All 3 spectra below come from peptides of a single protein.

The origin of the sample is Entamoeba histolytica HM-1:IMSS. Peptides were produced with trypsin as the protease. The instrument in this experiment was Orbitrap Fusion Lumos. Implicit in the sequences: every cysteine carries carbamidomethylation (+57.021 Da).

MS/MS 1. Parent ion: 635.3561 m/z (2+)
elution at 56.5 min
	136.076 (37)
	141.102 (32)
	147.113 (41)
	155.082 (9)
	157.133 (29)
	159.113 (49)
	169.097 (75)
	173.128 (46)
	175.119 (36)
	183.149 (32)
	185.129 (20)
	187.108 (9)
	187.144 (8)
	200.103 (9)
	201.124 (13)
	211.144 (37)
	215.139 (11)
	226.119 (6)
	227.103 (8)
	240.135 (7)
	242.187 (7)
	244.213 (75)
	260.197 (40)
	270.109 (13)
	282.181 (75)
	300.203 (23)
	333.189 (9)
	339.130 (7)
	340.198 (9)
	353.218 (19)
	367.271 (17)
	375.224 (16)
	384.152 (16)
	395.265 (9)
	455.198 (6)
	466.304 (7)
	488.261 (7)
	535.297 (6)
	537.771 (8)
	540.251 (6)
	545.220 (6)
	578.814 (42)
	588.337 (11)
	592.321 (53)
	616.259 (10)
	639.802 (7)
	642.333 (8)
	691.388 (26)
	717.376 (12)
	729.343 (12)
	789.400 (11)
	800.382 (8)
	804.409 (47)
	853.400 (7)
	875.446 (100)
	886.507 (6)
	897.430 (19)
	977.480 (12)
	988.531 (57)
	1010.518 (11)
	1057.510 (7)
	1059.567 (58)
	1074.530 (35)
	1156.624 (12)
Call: LPAIASENVDIK (confidence 0.99)
Peak assignments:
	136.076 (37) unknown
	141.102 (32) PA-CO internal
	147.113 (41) y1
	155.082 (9) unknown
	157.133 (29) AI-CO internal
	159.113 (49) unknown
	169.097 (75) PA internal
	173.128 (46) unknown
	175.119 (36) unknown
	183.149 (32) a2
	185.129 (20) AI internal
	187.108 (9) unknown
	187.144 (8) unknown
	200.103 (9) unknown
	201.124 (13) unknown
	211.144 (37) b2
	215.139 (11) unknown
	226.119 (6) unknown
	227.103 (8) unknown
	240.135 (7) unknown
	242.187 (7) y2-H2O
	244.213 (75) unknown
	260.197 (40) y2
	270.109 (13) unknown
	282.181 (75) b3
	300.203 (23) unknown
	333.189 (9) unknown
	339.130 (7) unknown
	340.198 (9) unknown
	353.218 (19) PAIA internal
	367.271 (17) a4
	375.224 (16) y3
	384.152 (16) unknown
	395.265 (9) b4
	455.198 (6) unknown
	466.304 (7) b5
	488.261 (7) unknown
	535.297 (6) unknown
	537.771 (8) unknown
	540.251 (6) unknown
	545.220 (6) unknown
	578.814 (42) y11^2
	588.337 (11) y5
	592.321 (53) unknown
	616.259 (10) unknown
	639.802 (7) unknown
	642.333 (8) unknown
	691.388 (26) unknown
	717.376 (12) y6
	729.343 (12) unknown
	789.400 (11) unknown
	800.382 (8) unknown
	804.409 (47) y7
	853.400 (7) unknown
	875.446 (100) y8
	886.507 (6) unknown
	897.430 (19) unknown
	977.480 (12) unknown
	988.531 (57) y9
	1010.518 (11) b10
	1057.510 (7) unknown
	1059.567 (58) y10
	1074.530 (35) unknown
	1156.624 (12) y11

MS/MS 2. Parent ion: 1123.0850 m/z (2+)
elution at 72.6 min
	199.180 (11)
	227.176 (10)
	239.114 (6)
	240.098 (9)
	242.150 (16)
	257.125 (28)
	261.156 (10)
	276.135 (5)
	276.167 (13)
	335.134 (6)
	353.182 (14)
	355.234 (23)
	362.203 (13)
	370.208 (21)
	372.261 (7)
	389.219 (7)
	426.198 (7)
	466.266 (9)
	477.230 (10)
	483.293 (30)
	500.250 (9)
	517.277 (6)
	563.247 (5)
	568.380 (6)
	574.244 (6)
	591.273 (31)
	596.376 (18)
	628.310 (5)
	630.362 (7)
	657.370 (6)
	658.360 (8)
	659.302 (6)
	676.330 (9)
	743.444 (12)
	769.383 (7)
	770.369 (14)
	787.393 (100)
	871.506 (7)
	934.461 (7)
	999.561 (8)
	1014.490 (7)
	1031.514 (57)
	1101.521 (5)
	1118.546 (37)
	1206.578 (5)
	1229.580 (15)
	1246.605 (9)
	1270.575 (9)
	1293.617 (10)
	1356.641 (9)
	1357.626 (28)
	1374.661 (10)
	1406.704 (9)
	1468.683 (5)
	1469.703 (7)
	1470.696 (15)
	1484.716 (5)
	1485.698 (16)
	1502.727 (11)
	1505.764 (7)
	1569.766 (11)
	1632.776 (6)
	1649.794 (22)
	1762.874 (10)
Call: ILQQLFQQQSPFPVNDTNK (confidence 0.99)
Peak assignments:
	199.180 (11) a2
	227.176 (10) b2
	239.114 (6) unknown
	240.098 (9) unknown
	242.150 (16) LQ internal
	257.125 (28) QQ internal
	261.156 (10) y2
	276.135 (5) FQ internal
	276.167 (13) unknown
	335.134 (6) unknown
	353.182 (14) unknown
	355.234 (23) b3
	362.203 (13) y3
	370.208 (21) LQQ internal
	372.261 (7) unknown
	389.219 (7) QLF internal
	426.198 (7) PVND internal
	466.266 (9) b4-NH3
	477.230 (10) y4
	483.293 (30) b4
	500.250 (9) unknown
	517.277 (6) QQLF internal
	563.247 (5) unknown
	568.380 (6) a5
	574.244 (6) y5-NH3
	591.273 (31) y5
	596.376 (18) b5
	628.310 (5) unknown
	630.362 (7) unknown
	657.370 (6) unknown
	658.360 (8) unknown
	659.302 (6) unknown
	676.330 (9) unknown
	743.444 (12) b6
	769.383 (7) y7-H2O
	770.369 (14) y7-NH3
	787.393 (100) y7
	871.506 (7) b7
	934.461 (7) y8
	999.561 (8) b8
	1014.490 (7) y9-NH3
	1031.514 (57) y9
	1101.521 (5) y10-NH3
	1118.546 (37) y10
	1206.578 (5) unknown
	1229.580 (15) y11-NH3
	1246.605 (9) y11
	1270.575 (9) unknown
	1293.617 (10) unknown
	1356.641 (9) unknown
	1357.626 (28) y12-NH3
	1374.661 (10) y12
	1406.704 (9) unknown
	1468.683 (5) unknown
	1469.703 (7) unknown
	1470.696 (15) unknown
	1484.716 (5) y13-H2O
	1485.698 (16) y13-NH3
	1502.727 (11) y13
	1505.764 (7) unknown
	1569.766 (11) unknown
	1632.776 (6) y14-NH3
	1649.794 (22) y14
	1762.874 (10) y15
Likely also present: DLYGNIVLSGGTSM[Oxidation]YPGINTR, charge 2, m/z 1122.55; its peaks: y2 276.17, b5 563.25, y6 657.37, b6 676.33, y14 1469.70

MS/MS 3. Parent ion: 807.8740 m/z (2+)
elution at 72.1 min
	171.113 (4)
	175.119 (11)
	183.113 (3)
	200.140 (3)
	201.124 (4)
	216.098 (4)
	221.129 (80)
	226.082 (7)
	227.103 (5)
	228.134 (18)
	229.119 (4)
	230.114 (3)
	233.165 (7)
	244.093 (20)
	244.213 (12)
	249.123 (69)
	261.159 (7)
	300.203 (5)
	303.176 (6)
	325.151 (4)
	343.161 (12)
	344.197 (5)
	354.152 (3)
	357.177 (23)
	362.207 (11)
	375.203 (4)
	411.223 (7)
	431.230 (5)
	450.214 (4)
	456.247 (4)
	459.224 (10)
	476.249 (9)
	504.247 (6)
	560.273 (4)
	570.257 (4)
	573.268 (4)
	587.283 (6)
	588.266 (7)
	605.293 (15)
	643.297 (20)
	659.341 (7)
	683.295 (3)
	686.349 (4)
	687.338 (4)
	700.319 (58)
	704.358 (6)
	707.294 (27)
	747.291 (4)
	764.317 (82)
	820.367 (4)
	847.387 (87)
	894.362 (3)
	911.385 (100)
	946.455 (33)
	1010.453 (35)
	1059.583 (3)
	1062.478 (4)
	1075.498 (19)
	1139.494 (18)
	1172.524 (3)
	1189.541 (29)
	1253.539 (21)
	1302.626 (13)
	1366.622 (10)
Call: TFLNEVFGPCM[Oxidation]QR (confidence 0.99)
Peak assignments:
	171.113 (4) unknown
	175.119 (11) y1
	183.113 (3) unknown
	200.140 (3) LN-CO internal
	201.124 (4) EV-CO internal
	216.098 (4) NE-CO internal
	221.129 (80) a2
	226.082 (7) NE-H2O internal
	227.103 (5) unknown
	228.134 (18) LN internal
	229.119 (4) EV internal
	230.114 (3) unknown
	233.165 (7) FL-CO internal
	244.093 (20) NE internal
	244.213 (12) unknown
	249.123 (69) b2
	261.159 (7) FL internal
	300.203 (5) unknown
	303.176 (6) y2
	325.151 (4) NEV-H2O internal
	343.161 (12) NEV internal
	344.197 (5) b3-H2O
	354.152 (3) unknown
	357.177 (23) LNE internal
	362.207 (11) b3
	375.203 (4) FLN internal
	411.223 (7) unknown
	431.230 (5) unknown
	450.214 (4) y3
	456.247 (4) LNEV internal
	459.224 (10) b4-NH3
	476.249 (9) b4
	504.247 (6) FLNE internal
	560.273 (4) unknown
	570.257 (4) y9^2
	573.268 (4) unknown
	587.283 (6) b5-H2O
	588.266 (7) b5-NH3
	605.293 (15) b5
	643.297 (20) y5-CH4SO
	659.341 (7) unknown
	683.295 (3) unknown
	686.349 (4) b6-H2O
	687.338 (4) b6-NH3
	700.319 (58) y6-CH4SO
	704.358 (6) b6
	707.294 (27) y5
	747.291 (4) y6-NH3
	764.317 (82) y6
	820.367 (4) unknown
	847.387 (87) y7-CH4SO
	894.362 (3) y7-NH3
	911.385 (100) y7
	946.455 (33) y8-CH4SO
	1010.453 (35) y8
	1059.583 (3) unknown
	1062.478 (4) unknown
	1075.498 (19) y9-CH4SO
	1139.494 (18) y9
	1172.524 (3) unknown
	1189.541 (29) y10-CH4SO
	1253.539 (21) y10
	1302.626 (13) y11-CH4SO
	1366.622 (10) y11

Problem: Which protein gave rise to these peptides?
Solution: Ras GTPase activating protein, putative (EHI_035800, C4LY07).

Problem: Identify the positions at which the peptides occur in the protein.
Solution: TFLNEVFGPCMQR (251-263), ILQQLFQQQSPFPVNDTNK (409-427), LPAIASENVDIK (738-749).

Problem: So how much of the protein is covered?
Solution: 44 of 787 amino acid residues (6%).